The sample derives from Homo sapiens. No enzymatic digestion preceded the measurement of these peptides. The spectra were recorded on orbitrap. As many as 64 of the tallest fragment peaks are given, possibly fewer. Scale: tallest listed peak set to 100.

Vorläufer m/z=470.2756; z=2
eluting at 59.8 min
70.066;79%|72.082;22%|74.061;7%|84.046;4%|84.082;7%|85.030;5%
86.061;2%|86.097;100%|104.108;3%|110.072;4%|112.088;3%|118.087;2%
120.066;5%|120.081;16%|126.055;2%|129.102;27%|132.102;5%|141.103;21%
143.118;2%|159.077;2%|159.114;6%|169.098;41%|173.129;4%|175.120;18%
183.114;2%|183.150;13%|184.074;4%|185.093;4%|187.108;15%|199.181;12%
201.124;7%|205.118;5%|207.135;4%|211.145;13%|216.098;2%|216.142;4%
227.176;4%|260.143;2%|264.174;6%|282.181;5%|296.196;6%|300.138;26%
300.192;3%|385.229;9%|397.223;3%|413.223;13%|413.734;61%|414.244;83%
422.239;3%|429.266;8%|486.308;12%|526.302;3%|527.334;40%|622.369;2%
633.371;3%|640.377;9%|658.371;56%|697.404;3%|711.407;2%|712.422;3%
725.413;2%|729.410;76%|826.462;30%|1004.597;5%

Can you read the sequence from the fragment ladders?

The neutral mass of the precursor (m/z 470.2756, 2+) is 938.537 Da.

Stepping through the y ions from the C-terminus, beginning from water plus a proton (19.018):
y1 175.120: +156.102 = R
y 414.244: +239.124 = an unread stretch
y 527.334: +113.090 = L/I
y 658.371: +131.037 = M
y 729.410: +71.039 = A
y 826.462: +97.052 = P
Interval from the last y ion to the full peptide (MH+): 113.08 = L/I

b ions: N-terminus first, starting mass one proton (1.007):
b2 211.145: +210.138 = a gap consistent with L/I + P
b3 282.181: +71.036 = A
b4 413.223: +131.042 = M
b5 526.302: +113.079 = L/I

These singly charged ions give only part of the sequence: LPAML[239.124]R. Read L as L or I.

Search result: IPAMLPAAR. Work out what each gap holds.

239.124 Da is PAA, whose residues add up to 239.127.
Peptide mass: 938.537 Da (calculated).

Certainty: very strong
Ions assigned: y1 at 175.120; y4 at 414.244; y5 at 527.334; y6 at 658.371; y7 at 729.410; y8 at 826.462; y8(2+) at 413.734; b2 at 211.145; b3 at 282.181; b4 at 413.223; b5 at 526.302; y4-NH3 at 397.223; b3-H2O at 264.174; a2 at 183.150; a4 at 385.229; PA-CO internal at 141.103; PA internal at 169.098; PAM internal at 300.138; immonium P at 70.066; immonium L/I at 86.097; immonium R-NH3 at 112.088